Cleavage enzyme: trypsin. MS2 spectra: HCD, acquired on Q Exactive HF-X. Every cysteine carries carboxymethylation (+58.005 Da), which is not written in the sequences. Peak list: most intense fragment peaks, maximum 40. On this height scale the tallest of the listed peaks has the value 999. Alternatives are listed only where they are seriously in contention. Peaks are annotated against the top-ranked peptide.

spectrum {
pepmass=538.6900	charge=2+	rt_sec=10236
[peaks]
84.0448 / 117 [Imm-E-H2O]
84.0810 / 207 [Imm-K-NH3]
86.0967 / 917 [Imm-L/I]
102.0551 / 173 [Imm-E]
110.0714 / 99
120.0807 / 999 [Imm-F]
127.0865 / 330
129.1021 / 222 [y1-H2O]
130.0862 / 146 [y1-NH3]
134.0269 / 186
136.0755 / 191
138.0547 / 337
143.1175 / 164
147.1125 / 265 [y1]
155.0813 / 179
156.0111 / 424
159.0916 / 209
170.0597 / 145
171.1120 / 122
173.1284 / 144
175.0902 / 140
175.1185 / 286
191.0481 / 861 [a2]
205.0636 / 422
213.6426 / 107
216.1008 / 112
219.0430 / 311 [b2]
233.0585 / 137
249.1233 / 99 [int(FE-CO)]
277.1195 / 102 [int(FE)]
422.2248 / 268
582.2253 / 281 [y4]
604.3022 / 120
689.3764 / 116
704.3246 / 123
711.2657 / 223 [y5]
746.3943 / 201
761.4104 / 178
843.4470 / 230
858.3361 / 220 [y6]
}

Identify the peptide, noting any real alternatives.
GCFECCIK
Conf.: confident, 99%
Could also be: none close

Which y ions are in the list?
y1, y4, y5 and y6.